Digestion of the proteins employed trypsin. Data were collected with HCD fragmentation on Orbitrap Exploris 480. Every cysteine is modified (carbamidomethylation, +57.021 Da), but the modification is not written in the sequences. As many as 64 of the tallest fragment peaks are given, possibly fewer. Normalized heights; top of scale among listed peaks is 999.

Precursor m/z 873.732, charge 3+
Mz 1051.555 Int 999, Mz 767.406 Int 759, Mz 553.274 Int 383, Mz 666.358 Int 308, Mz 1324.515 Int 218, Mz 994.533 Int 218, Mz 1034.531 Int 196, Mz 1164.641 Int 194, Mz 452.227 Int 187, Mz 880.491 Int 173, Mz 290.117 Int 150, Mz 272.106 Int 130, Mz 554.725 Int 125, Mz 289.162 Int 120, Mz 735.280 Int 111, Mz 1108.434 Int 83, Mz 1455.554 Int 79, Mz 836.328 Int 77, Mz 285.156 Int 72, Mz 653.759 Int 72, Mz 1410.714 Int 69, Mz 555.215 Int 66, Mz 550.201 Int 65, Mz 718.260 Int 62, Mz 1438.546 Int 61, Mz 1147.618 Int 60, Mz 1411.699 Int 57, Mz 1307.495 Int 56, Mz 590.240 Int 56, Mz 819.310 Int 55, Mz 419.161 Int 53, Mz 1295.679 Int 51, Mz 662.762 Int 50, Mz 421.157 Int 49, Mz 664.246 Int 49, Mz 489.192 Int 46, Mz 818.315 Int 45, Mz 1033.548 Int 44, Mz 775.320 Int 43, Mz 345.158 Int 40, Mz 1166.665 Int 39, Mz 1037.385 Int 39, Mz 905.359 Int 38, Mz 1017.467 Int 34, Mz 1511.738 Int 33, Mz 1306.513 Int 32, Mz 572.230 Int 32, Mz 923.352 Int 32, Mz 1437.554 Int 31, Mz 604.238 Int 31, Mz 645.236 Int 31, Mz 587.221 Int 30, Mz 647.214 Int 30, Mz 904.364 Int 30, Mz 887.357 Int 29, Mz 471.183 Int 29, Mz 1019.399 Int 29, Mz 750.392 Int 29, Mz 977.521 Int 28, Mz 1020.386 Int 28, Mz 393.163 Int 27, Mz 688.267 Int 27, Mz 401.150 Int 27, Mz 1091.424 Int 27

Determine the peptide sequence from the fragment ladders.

Converting the precursor at m/z 873.732 (3+) to neutral mass gives 2618.174 Da.

Here is the y series, read from the C-terminus and starting from water plus a proton (19.018):
y2 289.162: +270.144 = a gap consistent with N + R
y3 452.227: +163.065 = Y
y4 553.274: +101.047 = T
y5 666.358: +113.084 = L/I
y6 767.406: +101.048 = T
y7 880.491: +113.085 = L/I
y8 994.533: +114.042 = N
y9 1051.555: +57.022 = G
y10 1164.641: +113.086 = L/I
y11 1295.679: +131.038 = M
y12 1410.714: +115.035 = D
From the last y ion to the whole peptide (MH+): 1208.47 = residues not identified by this step

Series: b; read from: N-terminus; start: a proton (1.007):
b? 290.117: +289.110 = residues not identified by this step
b? 421.157: +131.040 = M
b? 550.201: +129.044 = E
b? 664.246: +114.045 = N
b? 735.280: +71.034 = A
b? 836.328: +101.048 = T
b? 1108.434: +272.106 = residues not identified by this step
b? 1324.515: +216.081 = a gap consistent with D + T, or E + S
b? 1455.554: +131.039 = M

From b 1108.434, y 1410.714 and the neutral mass: 101.04 = T

Combined: <289.110>MENAT<272.106>TDMLGNLTLTY<270.144>. These steps give only the mass of each gap. L stands for leucine or isoleucine, which have the same mass.

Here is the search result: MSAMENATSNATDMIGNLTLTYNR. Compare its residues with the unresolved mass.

MSA weighs 289.110, for the gap of 289.110.
SNA weighs 272.112, for the gap of 272.106.
NR weighs 270.144, for the gap of 270.144.
Its calculated mass is 2618.177 Da, and the precursor gives 2618.174.

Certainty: 99%
Ions assigned:
289.162	y2
452.227	y3
553.274	y4
666.358	y5
767.406	y6
880.491	y7
994.533	y8
1051.555	y9
1164.641	y10
1295.679	y11
1410.714	y12
290.117	b3
421.157	b4
550.201	b5
664.246	b6
735.280	b7
836.328	b8
1108.434	b11
1324.515	b13
1455.554	b14
1033.548	y9-H2O
1034.531	y9-NH3
1147.618	y10-NH3
272.106	b3-H2O
647.214	b6-NH3
718.260	b7-NH3
818.315	b8-H2O
819.310	b8-NH3
905.359	b9-H2O
1019.399	b10-H2O
1020.386	b10-NH3
1091.424	b11-NH3
1306.513	b13-H2O
1307.495	b13-NH3
1437.554	b14-H2O
393.163	a4
285.156	int. IGN
419.161	int. SAME